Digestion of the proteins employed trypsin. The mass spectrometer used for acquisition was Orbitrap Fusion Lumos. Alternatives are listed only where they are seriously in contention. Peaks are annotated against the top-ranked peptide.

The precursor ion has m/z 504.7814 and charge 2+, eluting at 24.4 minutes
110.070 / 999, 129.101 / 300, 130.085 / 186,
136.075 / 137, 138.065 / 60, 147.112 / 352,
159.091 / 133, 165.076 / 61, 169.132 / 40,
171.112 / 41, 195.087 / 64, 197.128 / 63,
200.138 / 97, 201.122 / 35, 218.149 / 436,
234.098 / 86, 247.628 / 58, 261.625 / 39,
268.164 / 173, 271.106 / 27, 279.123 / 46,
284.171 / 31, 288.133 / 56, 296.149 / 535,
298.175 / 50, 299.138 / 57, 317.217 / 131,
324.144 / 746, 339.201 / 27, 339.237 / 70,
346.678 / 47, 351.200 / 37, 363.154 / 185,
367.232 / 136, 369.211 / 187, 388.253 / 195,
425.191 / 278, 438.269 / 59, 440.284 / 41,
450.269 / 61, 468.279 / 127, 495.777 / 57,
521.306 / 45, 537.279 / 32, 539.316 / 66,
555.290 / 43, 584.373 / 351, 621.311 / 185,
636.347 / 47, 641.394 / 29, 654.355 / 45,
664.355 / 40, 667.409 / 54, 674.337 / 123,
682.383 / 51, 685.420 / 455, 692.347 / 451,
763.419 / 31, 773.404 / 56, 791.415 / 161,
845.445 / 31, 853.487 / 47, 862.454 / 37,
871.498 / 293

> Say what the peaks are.
110.070 imm H, 129.101 y1-18, 130.085 y1-17, 147.112 y1, 159.091 imm W, 169.132 internal PV-28, 171.112 internal VA, 197.128 internal PV, 200.138 y2-18, 201.122 y2-17, 218.149 y2, 261.625 b4^2, 268.164 internal PVA, 288.133 internal WT, 296.149 a2, 298.175 internal TPV, 317.217 y3, 324.144 b2, 346.678 b6^2, 367.232 internal PVAV, 369.211 internal TPVA, 388.253 y4, 425.191 b3, 438.269 internal PVAVA, 495.777 precursor-18^2, 584.373 y6, 621.311 b5, 664.355 a6, 667.409 y7-18, 674.337 b6-18, 685.420 y7, 692.347 b6, 763.419 a7, 773.404 b7-18, 791.415 b7, 853.487 y8-18, 862.454 b8, 871.498 y8

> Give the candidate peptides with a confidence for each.
HWTPVAVAK
Probability correct: 0.99

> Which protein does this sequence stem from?
Methyltransferase domain-containing protein (Fjoh_4453, A5FBF8), residues 32 to 40.